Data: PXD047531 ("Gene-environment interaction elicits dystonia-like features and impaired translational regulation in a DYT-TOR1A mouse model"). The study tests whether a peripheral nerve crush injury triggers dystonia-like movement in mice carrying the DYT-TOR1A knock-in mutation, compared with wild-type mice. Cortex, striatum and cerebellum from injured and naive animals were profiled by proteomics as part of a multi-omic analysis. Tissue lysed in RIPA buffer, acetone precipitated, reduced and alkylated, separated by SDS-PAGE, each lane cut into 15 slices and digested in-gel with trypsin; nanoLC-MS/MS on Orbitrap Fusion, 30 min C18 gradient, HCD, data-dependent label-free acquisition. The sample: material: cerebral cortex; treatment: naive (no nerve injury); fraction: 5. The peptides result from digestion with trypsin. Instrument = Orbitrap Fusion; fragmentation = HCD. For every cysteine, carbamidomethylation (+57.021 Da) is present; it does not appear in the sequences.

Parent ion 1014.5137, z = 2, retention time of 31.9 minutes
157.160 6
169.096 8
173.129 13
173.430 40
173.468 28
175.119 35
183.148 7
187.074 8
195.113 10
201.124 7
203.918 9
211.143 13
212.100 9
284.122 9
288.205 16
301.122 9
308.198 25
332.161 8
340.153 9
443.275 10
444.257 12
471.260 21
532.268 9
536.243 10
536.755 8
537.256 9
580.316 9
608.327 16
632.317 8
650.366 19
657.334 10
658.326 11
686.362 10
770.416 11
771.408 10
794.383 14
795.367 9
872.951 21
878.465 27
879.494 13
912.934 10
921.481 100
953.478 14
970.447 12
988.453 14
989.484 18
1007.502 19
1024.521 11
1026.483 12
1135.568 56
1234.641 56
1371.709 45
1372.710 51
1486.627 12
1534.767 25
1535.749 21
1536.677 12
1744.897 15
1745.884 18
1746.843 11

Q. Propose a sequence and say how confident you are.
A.
* GEPPLYHVQEVEAQIYR (99%)

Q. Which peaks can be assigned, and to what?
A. y15++ (921.481) | y10 (1234.641) | y9 (1135.568) | y11 M+1 (1372.710) | y11 (1371.709) | y1 (175.119) | y7 (878.465) | y12 (1534.767) | internal-PPL (308.198) | internal-PPLY (471.260) | y14++ (872.951) | y8 (1007.502) | y5 (650.366) | y14 (1744.897) | b7 (794.383) | internal-PL (211.143) | b6 (657.334) | internal-PP (195.113) | y11++ (686.362) | b3 (284.122) | b2 (187.074) | internal-PL-CO (183.148)

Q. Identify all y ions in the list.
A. y1, y5, y7, y8, y9, y10, y11, y12, y14 and y15.